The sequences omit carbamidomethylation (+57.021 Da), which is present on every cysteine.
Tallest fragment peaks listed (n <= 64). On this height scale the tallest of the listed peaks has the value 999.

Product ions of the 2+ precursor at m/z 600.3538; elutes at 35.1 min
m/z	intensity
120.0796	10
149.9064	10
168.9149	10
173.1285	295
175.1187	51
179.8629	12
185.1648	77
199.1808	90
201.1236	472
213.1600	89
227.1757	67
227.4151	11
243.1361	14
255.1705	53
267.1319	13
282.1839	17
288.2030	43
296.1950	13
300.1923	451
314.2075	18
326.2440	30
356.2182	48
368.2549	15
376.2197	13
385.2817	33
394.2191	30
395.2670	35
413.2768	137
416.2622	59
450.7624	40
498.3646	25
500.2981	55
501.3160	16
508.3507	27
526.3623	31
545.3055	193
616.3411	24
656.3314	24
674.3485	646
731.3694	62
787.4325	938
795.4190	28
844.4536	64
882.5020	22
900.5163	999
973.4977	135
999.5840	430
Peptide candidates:
  SLVLLEEQLR - 99%
Molecular formula: C53H94N14O17; Monoisotopic mass: 1198.6921 Da; Precursor error: +0.8 ppm; Intensity explained: 91%; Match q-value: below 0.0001; Source protein: Heptaprenyl diphosphate synthase component 2 (hepT, A0A0D8FXI8); Neutral mass: 1198.693 Da
Peak assignments:
mz,ion
173.1285,a2+
175.1187,y1+
185.1648,int. LV-CO
199.1808,int. LL-CO
201.1236,b2+
213.1600,int. LV
227.1757,int. LL
243.1361,int. LE
282.1839,b3-H2O+
288.2030,y2+
300.1923,b3+
326.2440,int. LVL
356.2182,int. LLE
385.2817,a4+
394.2191,y6++
395.2670,b4-H2O+
413.2768,b4+
416.2622,y3+
450.7624,y7++
498.3646,a5+
500.2981,y8++
508.3507,b5-H2O+
526.3623,b5+
545.3055,y4+
656.3314,y5-H2O+
674.3485,y5+
787.4325,y6+
882.5020,y7-H2O+
900.5163,y7+
999.5840,y8+

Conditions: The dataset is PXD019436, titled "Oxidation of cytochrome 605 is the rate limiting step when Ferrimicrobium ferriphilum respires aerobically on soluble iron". Organism(s): Ferrimicrobium acidiphilum DSM 19497. Experimental condition: strain: DSM 19497; material: cells. The enzyme used for digestion was trypsin. The instrument in this experiment was Orbitrap Fusion; ions were fragmented by HCD.